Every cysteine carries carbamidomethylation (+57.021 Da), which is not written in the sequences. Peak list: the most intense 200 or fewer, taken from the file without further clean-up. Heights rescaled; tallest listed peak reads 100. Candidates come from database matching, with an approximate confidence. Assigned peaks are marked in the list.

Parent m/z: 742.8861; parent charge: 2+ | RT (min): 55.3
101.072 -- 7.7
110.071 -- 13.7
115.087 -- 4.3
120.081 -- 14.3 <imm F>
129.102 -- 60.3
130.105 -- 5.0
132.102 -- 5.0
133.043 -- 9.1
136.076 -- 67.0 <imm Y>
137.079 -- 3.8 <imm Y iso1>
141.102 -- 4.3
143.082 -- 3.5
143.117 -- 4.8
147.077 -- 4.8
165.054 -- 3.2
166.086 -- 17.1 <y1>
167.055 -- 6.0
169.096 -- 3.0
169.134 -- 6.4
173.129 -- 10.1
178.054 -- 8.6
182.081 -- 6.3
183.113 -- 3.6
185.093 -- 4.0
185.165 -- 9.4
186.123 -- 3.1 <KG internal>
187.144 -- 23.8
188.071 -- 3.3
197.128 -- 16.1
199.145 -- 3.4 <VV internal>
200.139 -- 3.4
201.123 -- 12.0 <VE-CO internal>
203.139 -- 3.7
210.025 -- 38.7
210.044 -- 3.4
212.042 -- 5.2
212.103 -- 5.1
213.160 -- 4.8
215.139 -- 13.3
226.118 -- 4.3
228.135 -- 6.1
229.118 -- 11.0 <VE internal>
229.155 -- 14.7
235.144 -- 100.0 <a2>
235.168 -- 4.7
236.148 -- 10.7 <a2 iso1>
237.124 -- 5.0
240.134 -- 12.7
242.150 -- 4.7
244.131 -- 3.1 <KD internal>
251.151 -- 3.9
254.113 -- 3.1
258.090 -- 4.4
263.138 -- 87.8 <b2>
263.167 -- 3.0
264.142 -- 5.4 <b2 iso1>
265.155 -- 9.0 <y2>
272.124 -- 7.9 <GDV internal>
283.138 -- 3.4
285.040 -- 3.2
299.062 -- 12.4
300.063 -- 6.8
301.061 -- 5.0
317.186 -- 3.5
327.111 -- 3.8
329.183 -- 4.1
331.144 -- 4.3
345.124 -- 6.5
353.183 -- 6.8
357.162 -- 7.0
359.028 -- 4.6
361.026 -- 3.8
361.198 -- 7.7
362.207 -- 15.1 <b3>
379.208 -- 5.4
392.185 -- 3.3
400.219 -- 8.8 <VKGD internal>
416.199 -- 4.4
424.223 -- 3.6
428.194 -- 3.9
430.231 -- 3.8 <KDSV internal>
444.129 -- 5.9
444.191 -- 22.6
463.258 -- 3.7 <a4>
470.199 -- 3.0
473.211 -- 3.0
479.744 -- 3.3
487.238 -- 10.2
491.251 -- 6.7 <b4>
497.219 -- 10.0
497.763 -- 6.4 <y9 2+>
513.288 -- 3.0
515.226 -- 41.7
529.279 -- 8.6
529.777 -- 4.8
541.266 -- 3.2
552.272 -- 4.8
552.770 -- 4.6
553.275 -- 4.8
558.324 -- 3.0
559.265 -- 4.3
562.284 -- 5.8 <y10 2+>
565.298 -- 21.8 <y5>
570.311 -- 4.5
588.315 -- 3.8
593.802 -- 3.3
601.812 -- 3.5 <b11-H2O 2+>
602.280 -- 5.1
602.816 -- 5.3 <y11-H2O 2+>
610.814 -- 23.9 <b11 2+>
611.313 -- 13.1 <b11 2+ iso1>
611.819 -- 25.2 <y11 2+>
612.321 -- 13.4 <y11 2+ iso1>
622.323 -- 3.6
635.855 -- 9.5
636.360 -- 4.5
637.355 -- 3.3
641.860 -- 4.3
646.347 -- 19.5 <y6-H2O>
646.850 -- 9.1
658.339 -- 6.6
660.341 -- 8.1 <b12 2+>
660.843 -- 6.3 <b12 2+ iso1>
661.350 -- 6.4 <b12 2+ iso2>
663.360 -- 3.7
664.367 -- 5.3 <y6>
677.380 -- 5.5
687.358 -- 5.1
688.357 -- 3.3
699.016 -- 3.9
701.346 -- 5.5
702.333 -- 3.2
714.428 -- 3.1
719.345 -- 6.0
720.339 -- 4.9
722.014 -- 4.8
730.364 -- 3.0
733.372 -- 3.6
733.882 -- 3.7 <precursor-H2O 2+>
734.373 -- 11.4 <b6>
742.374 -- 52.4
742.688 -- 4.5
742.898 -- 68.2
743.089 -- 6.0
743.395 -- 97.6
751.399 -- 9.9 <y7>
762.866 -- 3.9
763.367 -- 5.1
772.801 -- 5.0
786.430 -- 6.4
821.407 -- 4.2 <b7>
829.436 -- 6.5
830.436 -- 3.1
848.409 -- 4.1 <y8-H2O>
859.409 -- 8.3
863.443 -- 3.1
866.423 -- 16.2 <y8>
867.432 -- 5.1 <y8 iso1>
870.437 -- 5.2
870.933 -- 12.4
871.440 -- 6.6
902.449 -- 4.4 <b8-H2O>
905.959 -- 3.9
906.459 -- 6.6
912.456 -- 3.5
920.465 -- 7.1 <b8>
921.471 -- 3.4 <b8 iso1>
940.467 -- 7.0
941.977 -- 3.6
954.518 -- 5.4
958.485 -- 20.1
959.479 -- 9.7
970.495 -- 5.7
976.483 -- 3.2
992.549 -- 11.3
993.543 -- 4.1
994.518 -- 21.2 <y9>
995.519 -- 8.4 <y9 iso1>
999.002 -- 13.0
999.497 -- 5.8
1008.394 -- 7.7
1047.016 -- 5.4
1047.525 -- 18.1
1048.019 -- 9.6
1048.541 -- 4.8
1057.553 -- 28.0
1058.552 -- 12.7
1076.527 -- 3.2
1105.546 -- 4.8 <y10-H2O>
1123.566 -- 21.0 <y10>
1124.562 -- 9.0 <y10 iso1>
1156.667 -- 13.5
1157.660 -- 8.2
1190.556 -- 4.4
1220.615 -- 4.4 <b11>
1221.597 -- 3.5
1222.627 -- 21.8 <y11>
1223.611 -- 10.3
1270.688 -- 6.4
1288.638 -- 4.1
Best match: YVVEKDSVKGDVF
Assignment confidence: almost certain, 99%
Molecular formula: C68H105N15O22; Mass error: +1.2 ppm; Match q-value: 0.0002; Protein match: Mitochondrial tRNA-specific 2-thiouridylase 1 (TRMU, O75648); Protein positions: 278-290; Organism: Homo sapiens; Neutral mass: 1483.758 Da; Residues whose order the peaks leave open: Y1-V2, K9-D11

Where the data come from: The sample analysed here came from Homo sapiens. Experimental condition: material: prefrontal cortex, sarkosyl-insoluble filament extract; clinical group: FTLD-TDP type C; extract: sarkosyl-insoluble, chymotrypsin digest; fraction: 2. Proteins were cut into peptides with chymotrypsin. Fragmentation: HCD; instrument: Q Exactive Plus.